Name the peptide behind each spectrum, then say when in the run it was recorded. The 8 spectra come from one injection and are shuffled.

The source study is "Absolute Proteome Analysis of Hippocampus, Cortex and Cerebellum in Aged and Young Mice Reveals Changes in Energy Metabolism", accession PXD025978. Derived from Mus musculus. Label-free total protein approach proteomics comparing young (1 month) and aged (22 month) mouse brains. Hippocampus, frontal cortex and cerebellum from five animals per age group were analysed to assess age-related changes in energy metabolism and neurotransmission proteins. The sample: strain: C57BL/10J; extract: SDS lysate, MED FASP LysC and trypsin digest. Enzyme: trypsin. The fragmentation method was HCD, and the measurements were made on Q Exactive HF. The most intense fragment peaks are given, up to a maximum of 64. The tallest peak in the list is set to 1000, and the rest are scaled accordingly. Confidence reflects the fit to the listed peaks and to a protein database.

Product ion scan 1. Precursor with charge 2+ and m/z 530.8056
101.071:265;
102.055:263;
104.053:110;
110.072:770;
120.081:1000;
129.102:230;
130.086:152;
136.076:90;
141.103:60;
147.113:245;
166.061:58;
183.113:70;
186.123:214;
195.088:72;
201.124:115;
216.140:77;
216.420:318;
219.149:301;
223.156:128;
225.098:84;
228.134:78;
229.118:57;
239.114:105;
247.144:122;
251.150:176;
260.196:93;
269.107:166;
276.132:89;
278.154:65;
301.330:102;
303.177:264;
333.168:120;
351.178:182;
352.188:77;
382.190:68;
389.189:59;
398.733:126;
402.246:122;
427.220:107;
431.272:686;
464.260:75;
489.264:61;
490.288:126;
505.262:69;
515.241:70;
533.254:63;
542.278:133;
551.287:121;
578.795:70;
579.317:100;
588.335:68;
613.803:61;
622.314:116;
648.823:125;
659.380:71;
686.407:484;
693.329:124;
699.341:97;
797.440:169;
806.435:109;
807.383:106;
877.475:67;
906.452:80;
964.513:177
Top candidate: VFQPVTELK
Confidence: high
Annotated peaks:
  147.113 y1
  260.196 y2
  490.288 y4
  686.407 y6
  247.144 b2
  129.102 y1-H2O
  130.086 y1-NH3
  797.440 y7-NH3
  398.733 y7-H2O²⁺
  219.149 a2
  427.220 internal PVTE
  101.071 Imm-Q
  102.055 Imm-E
  120.081 Imm-F
Elution time: 62.0 minutes

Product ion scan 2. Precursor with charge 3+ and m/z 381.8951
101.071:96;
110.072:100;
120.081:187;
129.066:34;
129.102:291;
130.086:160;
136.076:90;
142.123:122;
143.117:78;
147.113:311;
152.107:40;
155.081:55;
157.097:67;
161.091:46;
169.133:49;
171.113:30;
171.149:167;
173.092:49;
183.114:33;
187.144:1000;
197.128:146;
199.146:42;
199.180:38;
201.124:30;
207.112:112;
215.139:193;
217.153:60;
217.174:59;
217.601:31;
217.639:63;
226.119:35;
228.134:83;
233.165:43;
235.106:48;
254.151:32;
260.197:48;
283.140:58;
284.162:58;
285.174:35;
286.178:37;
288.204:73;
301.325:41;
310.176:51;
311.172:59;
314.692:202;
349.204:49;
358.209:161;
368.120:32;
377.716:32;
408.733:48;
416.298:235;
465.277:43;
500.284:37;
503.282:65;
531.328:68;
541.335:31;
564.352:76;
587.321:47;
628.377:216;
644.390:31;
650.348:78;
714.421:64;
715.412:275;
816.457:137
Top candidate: TILTSPDLRK
Confidence: high
Annotated peaks:
  147.113 y1
  416.298 y3
  531.328 y4
  628.377 y5
  314.692 y5²⁺
  715.412 y6
  358.209 y6²⁺
  816.457 y7
  408.733 y7²⁺
  465.277 y8²⁺
  215.139 b2
  129.102 y1-H2O
  130.086 y1-NH3
  349.204 y6-H2O²⁺
  197.128 b2-H2O
  187.144 a2
Elution time: 44.4 minutes

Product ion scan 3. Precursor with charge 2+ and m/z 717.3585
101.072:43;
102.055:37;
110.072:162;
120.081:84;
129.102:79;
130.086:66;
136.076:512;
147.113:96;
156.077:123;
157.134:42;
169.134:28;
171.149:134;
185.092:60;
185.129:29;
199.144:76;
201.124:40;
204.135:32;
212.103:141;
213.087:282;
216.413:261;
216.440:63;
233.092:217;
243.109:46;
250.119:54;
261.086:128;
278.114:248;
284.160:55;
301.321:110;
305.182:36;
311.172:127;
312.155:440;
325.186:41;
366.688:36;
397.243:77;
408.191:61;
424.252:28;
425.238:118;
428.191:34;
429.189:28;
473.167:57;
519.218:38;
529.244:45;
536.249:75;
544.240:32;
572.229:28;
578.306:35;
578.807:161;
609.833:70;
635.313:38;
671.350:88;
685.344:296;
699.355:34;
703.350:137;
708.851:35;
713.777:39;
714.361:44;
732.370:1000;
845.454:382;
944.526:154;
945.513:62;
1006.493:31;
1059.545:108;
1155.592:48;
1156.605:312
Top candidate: YNPN[Deamidated]VLPVQCTGK
Confidence: high
Annotated peaks:
  147.113 y1
  204.135 y2
  305.182 y3
  408.191 y4
  536.249 y5
  635.313 y6
  732.370 y7
  366.688 y7²⁺
  845.454 y8
  944.526 y9
  1059.545 y10
  1156.605 y11
  578.807 y11²⁺
  278.114 b2
  129.102 y1-H2O
  130.086 y1-NH3
  519.218 y5-NH3
  714.361 y7-H2O
  261.086 b2-NH3
  473.167 b4-NH3
  572.229 b5-NH3
  250.119 a2
  708.851 precursor-NH3²⁺
  185.092 internal PN[Deamidated]-CO
  212.103 internal NP
  213.087 internal PN[Deamidated]
  312.155 internal PN[Deamidated]V
  325.186 internal PVQ
  425.238 internal PN[Deamidated]VL
  529.244 internal PVQCT
  101.072 Imm-Q
  136.076 Imm-Y
Elution time: 68.2 minutes

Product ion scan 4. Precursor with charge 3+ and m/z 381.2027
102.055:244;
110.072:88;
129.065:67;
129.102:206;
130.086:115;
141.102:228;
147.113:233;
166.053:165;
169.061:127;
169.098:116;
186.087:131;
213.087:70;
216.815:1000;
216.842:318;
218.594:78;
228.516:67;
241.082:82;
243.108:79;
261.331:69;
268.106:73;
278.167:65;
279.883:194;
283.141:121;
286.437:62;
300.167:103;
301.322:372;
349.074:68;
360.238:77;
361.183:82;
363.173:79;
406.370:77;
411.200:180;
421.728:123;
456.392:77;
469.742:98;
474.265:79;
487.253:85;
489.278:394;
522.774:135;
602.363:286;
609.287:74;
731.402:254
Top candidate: PANQEIERGK
Confidence: high
Annotated peaks:
  147.113 y1
  360.238 y3
  489.278 y4
  602.363 y5
  731.402 y6
  487.253 y8²⁺
  522.774 y9²⁺
  169.098 b2
  283.141 b3
  411.200 b4
  469.742 b8²⁺
  129.102 y1-H2O
  130.086 y1-NH3
  421.728 y7-NH3²⁺
  141.102 a2
  102.055 Imm-E
Elution time: 11.9 minutes

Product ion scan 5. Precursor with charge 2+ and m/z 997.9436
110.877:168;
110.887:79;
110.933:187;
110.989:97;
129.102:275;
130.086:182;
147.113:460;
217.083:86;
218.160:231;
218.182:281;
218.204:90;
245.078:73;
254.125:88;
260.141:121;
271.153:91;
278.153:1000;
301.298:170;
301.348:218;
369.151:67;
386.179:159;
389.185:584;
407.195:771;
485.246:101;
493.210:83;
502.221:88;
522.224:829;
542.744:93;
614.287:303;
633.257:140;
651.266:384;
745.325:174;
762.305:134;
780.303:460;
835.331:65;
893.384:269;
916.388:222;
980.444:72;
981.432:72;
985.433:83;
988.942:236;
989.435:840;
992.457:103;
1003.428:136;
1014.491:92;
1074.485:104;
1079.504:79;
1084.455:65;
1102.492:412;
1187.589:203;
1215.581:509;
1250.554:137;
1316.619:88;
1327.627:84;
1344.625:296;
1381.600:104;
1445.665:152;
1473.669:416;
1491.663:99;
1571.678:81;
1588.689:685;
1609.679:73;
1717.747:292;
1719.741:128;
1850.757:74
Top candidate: NRDVEMGNSVIEEN[Deamidated]EMK
Confidence: high
Annotated peaks:
  147.113 y1
  278.153 y2
  407.195 y3
  522.224 y4
  651.266 y5
  780.303 y6
  893.384 y7
  992.457 y8
  1079.504 y9
  1250.554 y11
  1381.600 y12
  271.153 b2
  386.179 b3
  485.246 b4
  614.287 b5
  745.325 b6
  916.388 b8
  1003.428 b9
  502.221 b9²⁺
  1102.492 b10
  1215.581 b11
  1344.625 b12
  1473.669 b13
  1588.689 b14
  1717.747 b15
  129.102 y1-H2O
  130.086 y1-NH3
  260.141 y2-H2O
  389.185 y3-H2O
  633.257 y5-H2O
  762.305 y6-H2O
  254.125 b2-NH3
  369.151 b3-NH3
  985.433 b9-H2O
  493.210 b9-H2O²⁺
  542.744 b10-H2O²⁺
  1571.678 b14-NH3
  1187.589 a11
  1316.619 a12
  1445.665 a13
  988.942 precursor-H2O²⁺
  989.435 precursor-NH3²⁺
  217.083 internal EN[Deamidated]-CO
  245.078 internal EN[Deamidated]
Elution time: 49.5 minutes

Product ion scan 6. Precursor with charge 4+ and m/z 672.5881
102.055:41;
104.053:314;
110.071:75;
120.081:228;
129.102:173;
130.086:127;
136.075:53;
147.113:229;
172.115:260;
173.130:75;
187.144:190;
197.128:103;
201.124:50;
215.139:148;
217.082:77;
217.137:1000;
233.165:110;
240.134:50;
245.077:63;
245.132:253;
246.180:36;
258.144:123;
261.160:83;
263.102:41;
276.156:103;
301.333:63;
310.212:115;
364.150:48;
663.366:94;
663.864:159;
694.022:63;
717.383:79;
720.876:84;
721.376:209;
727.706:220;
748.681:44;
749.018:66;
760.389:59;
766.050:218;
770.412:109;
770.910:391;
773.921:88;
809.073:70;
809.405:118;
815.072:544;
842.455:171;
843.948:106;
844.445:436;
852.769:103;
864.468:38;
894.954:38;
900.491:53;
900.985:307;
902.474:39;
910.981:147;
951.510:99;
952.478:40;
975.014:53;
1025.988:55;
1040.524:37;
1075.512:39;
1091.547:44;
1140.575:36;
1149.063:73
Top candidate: MLFDTMQHHLALNRDLTTSSVEK
Confidence: high
Annotated peaks:
  147.113 y1
  276.156 y2
  864.468 y8
  717.383 y13²⁺
  773.921 y14²⁺
  842.455 y15²⁺
  910.981 y16²⁺
  975.014 y17²⁺
  1040.524 y18²⁺
  694.022 y18³⁺
  727.706 y19³⁺
  766.050 y20³⁺
  815.072 y21³⁺
  852.769 y22³⁺
  245.132 b2
  129.102 y1-H2O
  130.086 y1-NH3
  258.144 y2-H2O
  902.474 y16-NH3²⁺
  217.137 a2
  187.144 internal LT-CO
  197.128 internal LT-H2O
  215.139 internal LT
  217.082 internal DT
  233.165 internal LF-CO
  261.160 internal LF
  263.102 internal FD
  364.150 internal FDT
  102.055 Imm-E
  104.053 Imm-M
  110.071 Imm-H
  120.081 Imm-F
Elution time: 76.8 minutes

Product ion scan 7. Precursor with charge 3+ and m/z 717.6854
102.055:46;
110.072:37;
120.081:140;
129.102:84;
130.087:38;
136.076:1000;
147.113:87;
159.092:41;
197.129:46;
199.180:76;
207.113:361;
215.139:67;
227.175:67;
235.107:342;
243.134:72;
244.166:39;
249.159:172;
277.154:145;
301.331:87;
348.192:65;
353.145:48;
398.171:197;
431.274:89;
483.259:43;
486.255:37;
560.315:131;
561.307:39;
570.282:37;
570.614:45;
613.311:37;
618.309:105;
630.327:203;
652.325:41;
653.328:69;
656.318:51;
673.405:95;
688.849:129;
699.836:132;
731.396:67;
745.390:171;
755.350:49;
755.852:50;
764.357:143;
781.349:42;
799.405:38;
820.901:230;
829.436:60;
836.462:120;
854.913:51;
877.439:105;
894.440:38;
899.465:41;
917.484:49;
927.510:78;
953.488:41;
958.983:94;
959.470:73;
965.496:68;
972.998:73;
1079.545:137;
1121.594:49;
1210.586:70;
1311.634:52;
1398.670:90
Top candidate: YAYLLESTMNEYIEQRK
Confidence: high
Annotated peaks:
  147.113 y1
  431.274 y3
  560.315 y4
  673.405 y5
  836.462 y6
  965.496 y7
  483.259 y7²⁺
  1079.545 y8
  1210.586 y9
  1311.634 y10
  656.318 y10²⁺
  1398.670 y11
  699.836 y11²⁺
  764.357 y12²⁺
  820.901 y13²⁺
  877.439 y14²⁺
  958.983 y15²⁺
  235.107 b2
  398.171 b3
  129.102 y1-H2O
  130.087 y1-NH3
  755.350 y12-H2O²⁺
  755.852 y12-NH3²⁺
  207.113 a2
  199.180 internal LL-CO
  215.139 internal LE-CO
  227.175 internal LL
  243.134 internal LE
  249.159 internal YL-CO
  277.154 internal YL
  348.192 internal AYL
  102.055 Imm-E
  136.076 Imm-Y
Elution time: 87.8 minutes

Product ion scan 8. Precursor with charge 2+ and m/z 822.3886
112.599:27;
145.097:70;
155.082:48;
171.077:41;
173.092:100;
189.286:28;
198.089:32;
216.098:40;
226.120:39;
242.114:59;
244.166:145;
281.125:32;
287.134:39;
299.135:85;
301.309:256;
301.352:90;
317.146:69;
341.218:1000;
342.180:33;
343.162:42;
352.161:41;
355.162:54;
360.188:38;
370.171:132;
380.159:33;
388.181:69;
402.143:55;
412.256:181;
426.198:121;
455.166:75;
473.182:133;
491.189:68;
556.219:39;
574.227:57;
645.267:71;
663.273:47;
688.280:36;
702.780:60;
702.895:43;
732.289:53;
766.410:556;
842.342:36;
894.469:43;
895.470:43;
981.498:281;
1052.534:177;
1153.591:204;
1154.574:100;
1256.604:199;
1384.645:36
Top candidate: ATSGACTASQPQEAPPK
Confidence: high
Annotated peaks:
  244.166 y2
  341.218 y3
  412.256 y4
  766.410 y7
  894.469 y8
  981.498 y9
  1052.534 y10
  1153.591 y11
  1256.604 y12
  1384.645 y14
  173.092 b2
  317.146 b4
  388.181 b5
  491.189 b6
  663.273 b8
  155.082 b2-H2O
  242.114 b3-H2O
  299.135 b4-H2O
  370.171 b5-H2O
  473.182 b6-H2O
  574.227 b7-H2O
  645.267 b8-H2O
  732.289 b9-H2O
  145.097 a2
  360.188 a5
  198.089 internal SQ-H2O
  216.098 internal SQ
  226.120 internal QP
  287.134 internal ASQ
  355.162 internal PQE
  426.198 internal PQEA
  895.470 y8 isotope
Elution time: 26.7 minutes